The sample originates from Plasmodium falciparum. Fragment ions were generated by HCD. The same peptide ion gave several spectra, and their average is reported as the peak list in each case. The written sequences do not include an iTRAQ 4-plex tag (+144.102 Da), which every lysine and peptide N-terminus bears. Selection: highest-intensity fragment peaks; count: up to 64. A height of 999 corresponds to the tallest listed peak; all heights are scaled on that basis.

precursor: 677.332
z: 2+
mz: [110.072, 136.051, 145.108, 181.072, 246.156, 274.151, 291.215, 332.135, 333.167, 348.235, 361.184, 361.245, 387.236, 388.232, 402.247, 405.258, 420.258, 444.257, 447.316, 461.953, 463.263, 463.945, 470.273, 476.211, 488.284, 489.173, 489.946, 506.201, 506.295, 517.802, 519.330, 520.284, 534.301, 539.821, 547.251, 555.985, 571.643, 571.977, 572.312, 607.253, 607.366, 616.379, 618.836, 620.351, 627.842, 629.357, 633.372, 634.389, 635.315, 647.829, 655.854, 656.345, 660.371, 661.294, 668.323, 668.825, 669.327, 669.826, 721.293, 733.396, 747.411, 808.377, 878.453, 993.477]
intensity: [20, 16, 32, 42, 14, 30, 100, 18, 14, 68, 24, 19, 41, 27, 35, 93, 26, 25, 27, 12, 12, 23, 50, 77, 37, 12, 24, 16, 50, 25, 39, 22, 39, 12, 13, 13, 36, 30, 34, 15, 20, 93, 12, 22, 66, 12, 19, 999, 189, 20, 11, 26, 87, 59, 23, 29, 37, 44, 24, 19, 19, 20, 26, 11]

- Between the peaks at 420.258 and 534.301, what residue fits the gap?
  Taking the difference yields 114.043, in agreement with asparagine (N), residue mass 114.043.

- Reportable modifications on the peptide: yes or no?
  Negative.

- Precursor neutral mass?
  The m/z less the proton mass (1.00728), all multiplied by 2, is 1352.649 Da.

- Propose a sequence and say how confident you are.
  {"TDDMNVNEK": 0.99}

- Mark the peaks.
  145.108: cleaved tag
246.156: b1
291.215: y1
361.184: b2
402.247: y2-18
420.258: y2
476.211: b3
534.301: y3
607.253: b4
633.372: y4
668.323: precursor-18^2
668.825: precursor-17^2
669.327: precursor-17^2 13C
669.826: precursor-17^2 13C2
721.293: b5
747.411: y5
878.453: y6
993.477: y7

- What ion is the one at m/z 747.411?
  mz=747.411; ion=y5; description=the last 5 residues (NVNEK), charge 1+

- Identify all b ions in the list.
  b1, b2, b3, b4 and b5.